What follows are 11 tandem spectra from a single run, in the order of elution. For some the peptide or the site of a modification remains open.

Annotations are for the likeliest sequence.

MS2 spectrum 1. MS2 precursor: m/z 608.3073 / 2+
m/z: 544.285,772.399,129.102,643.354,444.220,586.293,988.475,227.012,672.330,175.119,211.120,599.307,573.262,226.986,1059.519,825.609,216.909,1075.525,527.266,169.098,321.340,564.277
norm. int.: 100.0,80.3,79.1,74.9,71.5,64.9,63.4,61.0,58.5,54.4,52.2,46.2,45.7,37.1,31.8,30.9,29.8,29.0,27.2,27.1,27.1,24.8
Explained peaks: 175.119 y1, 544.285 y6, 643.354 y7, 772.399 y8, 988.475 y10, 444.220 b4, 573.262 b5, 672.330 b6, 564.277 y11-17^2, 211.120 b2-17, 599.307 p-18^2, 169.098 int PA
Top candidate: ARTDEVPAGGSR
Assignment confidence: very likely, 90%
Next best: none in contention
Calculated monoisotopic mass: 1214.6004 Da | Precursor mass error: -0.3 ppm | Intensity explained: 63% | Cleavages seen: 5 of 11 | Order not shown by the fragments: A1-R2, T3-D4, P7-S11

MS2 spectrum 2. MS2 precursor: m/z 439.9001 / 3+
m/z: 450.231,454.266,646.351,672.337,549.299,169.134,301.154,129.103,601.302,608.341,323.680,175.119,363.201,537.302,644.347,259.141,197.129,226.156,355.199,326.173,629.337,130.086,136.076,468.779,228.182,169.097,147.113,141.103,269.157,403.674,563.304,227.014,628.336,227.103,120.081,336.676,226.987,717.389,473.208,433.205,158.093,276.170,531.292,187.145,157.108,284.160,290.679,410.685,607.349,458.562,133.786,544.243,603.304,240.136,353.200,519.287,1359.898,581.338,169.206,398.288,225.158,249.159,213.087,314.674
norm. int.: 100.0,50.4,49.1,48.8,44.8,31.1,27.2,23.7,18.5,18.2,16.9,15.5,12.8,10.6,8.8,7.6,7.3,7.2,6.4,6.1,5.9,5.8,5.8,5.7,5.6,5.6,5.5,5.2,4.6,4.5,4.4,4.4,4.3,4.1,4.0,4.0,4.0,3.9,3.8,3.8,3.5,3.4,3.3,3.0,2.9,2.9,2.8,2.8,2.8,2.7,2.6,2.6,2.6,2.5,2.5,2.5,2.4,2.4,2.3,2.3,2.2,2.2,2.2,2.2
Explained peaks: 175.119 y1, 276.170 y2, 363.201 y3, 450.231 y4, 549.299 y5, 646.351 y6, 323.680 y6^2, 717.389 y7, 226.156 b2, 355.199 b3, 454.266 b4, 601.302 b5, 301.154 b5^2, 672.337 b6, 336.676 b6^2, 157.108 y1-18, 158.093 y1-17, 259.141 y2-17, 433.205 y4-17, 531.292 y5-18, 628.336 y6-18, 314.674 y6-18^2, 169.097 b3-18^2, 537.302 b5-64, 608.341 b6-64, 644.347 a6, 169.134 int PV-28, 197.129 int PV, 227.103 int PE, 284.160 int PVS, 326.173 int PEV, 473.208 int PEVM[Oxidation], 544.243 int PEVM[Oxidation]A
Top candidate: KPEVM[Oxidation]APVSSTR
Assignment confidence: near certain, 99%
Next best: none in contention
Calculated monoisotopic mass: 1316.6758 Da | Precursor mass error: +2.0 ppm | Intensity explained: 80% | Cleavages seen: 10 of 11 | Order not shown by the fragments: K1-P2

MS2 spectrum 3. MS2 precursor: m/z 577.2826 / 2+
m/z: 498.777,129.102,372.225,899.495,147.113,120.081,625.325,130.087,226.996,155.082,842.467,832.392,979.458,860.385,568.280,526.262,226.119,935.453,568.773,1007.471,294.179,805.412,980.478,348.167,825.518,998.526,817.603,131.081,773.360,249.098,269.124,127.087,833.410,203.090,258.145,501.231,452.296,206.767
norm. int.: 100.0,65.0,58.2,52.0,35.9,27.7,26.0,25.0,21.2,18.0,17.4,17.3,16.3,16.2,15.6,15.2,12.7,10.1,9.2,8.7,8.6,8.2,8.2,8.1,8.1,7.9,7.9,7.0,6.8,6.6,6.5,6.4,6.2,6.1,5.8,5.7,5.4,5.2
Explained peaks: nothing assigned
Top candidate: unknown

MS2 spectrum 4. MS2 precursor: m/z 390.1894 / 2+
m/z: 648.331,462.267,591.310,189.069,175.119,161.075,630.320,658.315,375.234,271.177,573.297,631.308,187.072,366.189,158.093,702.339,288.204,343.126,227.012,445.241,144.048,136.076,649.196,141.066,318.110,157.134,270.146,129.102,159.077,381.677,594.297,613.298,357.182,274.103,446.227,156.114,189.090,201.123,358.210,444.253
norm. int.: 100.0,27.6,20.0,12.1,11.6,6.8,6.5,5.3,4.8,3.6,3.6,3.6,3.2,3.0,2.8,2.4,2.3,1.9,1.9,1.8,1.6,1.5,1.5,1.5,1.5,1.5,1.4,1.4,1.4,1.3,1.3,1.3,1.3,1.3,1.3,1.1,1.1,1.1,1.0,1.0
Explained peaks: 175.119 y1, 288.204 y2, 375.234 y3, 462.267 y4, 591.310 y5, 648.331 y6, 189.069 b2, 318.110 b3, 158.093 y1-17, 271.177 y2-17, 358.210 y3-17, 444.253 y4-18, 445.241 y4-17, 573.297 y5-18, 630.320 y6-18, 631.308 y6-17, 161.075 a2, 381.677 p-17^2, 159.077 int GE-28, 187.072 int GE, 201.123 int SL, 274.103 int GES
Top candidate: MGESSLR
Assignment confidence: near certain, 99%
Next best: none in contention
Calculated monoisotopic mass: 778.3643 Da | Precursor mass error: -0.1 ppm | Intensity explained: 87% | Cleavages seen: 6 of 6 | Order not shown by the fragments: none

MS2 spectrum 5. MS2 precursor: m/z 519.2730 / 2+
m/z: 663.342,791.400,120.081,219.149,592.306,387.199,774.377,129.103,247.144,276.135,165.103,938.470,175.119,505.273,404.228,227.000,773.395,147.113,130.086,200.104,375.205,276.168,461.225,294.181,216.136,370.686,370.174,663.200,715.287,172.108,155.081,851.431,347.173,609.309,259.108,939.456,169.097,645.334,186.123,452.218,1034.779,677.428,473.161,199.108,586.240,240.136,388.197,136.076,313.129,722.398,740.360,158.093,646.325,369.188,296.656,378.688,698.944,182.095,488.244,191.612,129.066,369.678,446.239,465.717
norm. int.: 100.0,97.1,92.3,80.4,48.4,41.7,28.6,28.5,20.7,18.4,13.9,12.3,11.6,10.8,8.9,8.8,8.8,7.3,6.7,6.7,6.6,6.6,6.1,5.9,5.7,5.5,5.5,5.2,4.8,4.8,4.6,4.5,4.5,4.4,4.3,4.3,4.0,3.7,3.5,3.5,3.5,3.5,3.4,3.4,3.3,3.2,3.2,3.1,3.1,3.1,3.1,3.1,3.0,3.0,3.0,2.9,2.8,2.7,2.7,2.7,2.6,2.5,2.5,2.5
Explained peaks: 175.119 y1, 276.168 y2, 404.228 y3, 505.273 y4, 592.306 y5, 296.656 y5^2, 663.342 y6, 791.400 y7, 938.470 y8, 247.144 b2, 375.205 b3, 446.239 b4, 158.093 y1-17, 387.199 y3-17, 488.244 y4-17, 645.334 y6-18, 773.395 y7-18, 774.377 y7-17, 461.225 y8-17^2, 219.149 a2, 172.108 int QA-28, 200.104 int QA, 276.135 int FQ, 347.173 int FQA, 120.081 Imm-F
Top candidate: VFQASTQTR
Assignment confidence: near certain, 99%
Next best: none in contention
Calculated monoisotopic mass: 1036.5302 Da | Precursor mass error: +1.2 ppm | Intensity explained: 77% | Cleavages seen: 8 of 8 | Order not shown by the fragments: none

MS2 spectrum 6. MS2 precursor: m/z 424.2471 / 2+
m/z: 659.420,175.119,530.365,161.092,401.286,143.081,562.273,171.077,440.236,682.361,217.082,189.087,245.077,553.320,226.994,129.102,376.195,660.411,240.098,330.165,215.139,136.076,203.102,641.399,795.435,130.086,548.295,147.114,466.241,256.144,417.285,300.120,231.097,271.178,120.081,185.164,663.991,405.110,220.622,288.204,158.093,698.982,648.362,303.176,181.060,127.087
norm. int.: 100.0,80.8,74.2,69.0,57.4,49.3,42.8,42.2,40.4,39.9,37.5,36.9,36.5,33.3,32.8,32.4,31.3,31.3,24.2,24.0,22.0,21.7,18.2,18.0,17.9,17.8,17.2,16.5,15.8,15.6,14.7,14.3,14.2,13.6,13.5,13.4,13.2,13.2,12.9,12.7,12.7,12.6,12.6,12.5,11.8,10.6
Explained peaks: nothing assigned
Top candidate: no peptide assigned

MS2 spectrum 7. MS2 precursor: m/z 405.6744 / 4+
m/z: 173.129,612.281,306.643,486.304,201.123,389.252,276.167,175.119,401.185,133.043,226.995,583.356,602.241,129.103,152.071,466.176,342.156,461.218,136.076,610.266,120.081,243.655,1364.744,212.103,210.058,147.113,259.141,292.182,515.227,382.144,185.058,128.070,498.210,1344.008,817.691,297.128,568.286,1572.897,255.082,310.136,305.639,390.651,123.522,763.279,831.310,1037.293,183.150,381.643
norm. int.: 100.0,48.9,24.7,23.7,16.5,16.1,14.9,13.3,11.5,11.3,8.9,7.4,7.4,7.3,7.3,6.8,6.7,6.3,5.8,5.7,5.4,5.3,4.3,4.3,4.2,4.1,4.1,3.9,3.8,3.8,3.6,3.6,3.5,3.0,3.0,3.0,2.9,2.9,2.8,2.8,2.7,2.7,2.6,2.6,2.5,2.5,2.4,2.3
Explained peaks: 175.119 y1, 276.167 y2, 389.252 y3, 486.304 y4, 243.655 y4^2, 583.356 y5, 292.182 y5^2, 342.156 b3, 602.241 b5, 381.643 b6^2, 259.141 y2-17, 120.081 Imm-F, 133.043 Imm-C(cam)
Top candidate: GFHMEC[Carbamidomethyl]C[Carbamidomethyl]DPPLTR
Assignment confidence: near certain, 99%
Next best: none in contention
Calculated monoisotopic mass: 1618.6691 Da | Precursor mass error: -0.3 ppm | Intensity explained: 27% | Cleavages seen: 8 of 12 | Order not shown by the fragments: G1-H3, M4-E5, C7-D8

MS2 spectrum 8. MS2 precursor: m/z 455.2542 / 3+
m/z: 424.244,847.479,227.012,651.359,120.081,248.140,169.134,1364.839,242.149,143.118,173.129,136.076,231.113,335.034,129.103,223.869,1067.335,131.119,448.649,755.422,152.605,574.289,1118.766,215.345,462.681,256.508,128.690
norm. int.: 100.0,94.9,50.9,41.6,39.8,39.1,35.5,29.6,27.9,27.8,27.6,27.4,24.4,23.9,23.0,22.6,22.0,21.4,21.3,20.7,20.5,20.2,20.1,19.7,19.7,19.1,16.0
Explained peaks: nothing assigned
Top candidate: unassigned

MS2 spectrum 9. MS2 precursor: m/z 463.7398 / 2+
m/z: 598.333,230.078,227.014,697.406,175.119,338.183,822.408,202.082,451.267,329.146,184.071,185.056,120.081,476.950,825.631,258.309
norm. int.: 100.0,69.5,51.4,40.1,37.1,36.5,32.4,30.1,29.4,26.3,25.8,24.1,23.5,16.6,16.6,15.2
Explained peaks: 175.119 y1, 338.183 y2, 451.267 y3, 598.333 y4, 697.406 y5, 230.078 b2, 329.146 b3, 202.082 a2, 120.081 Imm-F
Top candidate: NDVFLYR
Assignment confidence: near certain, 99%
Next best: none in contention
Calculated monoisotopic mass: 925.4658 Da | Precursor mass error: -0.8 ppm | Intensity explained: 68% | Cleavages seen: 5 of 6 | Order not shown by the fragments: N1-D2

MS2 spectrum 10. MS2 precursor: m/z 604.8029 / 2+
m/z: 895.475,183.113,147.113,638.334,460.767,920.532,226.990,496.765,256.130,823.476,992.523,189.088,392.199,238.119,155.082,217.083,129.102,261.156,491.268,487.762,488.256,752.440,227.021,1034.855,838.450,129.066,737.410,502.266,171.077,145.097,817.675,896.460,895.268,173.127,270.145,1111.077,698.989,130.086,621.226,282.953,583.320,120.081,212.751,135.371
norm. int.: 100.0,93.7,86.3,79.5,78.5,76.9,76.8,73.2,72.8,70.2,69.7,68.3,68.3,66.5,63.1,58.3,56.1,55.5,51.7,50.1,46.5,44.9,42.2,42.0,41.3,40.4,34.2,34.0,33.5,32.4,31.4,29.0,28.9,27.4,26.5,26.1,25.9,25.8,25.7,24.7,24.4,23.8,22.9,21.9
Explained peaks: 147.113 y1, 261.156 y2, 392.199 y3, 491.268 y4, 638.334 y5, 737.410 y6, 838.450 y7, 895.475 y8, 992.523 y9, 496.765 y9^2, 217.083 b2, 129.102 y1-18, 130.086 y1-17, 487.762 y9-18^2, 488.256 y9-17^2, 189.088 a2, 155.082 int PG, 238.119 int PGT-18, 256.130 int PGT, 502.266 int PGTVF, 120.081 Imm-F
Top candidate: TDPGTVFVMNK
Assignment confidence: near certain, 99%
Next best: none in contention
Calculated monoisotopic mass: 1207.5907 Da | Precursor mass error: +0.4 ppm | Intensity explained: 56% | Cleavages seen: 9 of 10 | Order not shown by the fragments: T1-D2

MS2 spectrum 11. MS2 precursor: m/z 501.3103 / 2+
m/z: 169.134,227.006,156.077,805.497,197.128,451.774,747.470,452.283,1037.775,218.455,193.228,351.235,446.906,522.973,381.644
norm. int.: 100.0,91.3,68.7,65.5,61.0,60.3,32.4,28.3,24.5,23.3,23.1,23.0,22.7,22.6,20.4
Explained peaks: 805.497 y6, 451.774 y7^2, 197.128 b2, 169.134 a2
Top candidate: VPLIFREK
Assignment confidence: very likely, 90%
Next best: none in contention
Calculated monoisotopic mass: 1000.6070 Da | Precursor mass error: -0.9 ppm | Intensity explained: 43% | Cleavages seen: 2 of 7 | Order not shown by the fragments: L3-K8

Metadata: The sample derives from Homo sapiens. The protein sample was treated with trypsin for digestion. The spectra come from Orbitrap Exploris 480, and fragmentation was by HCD.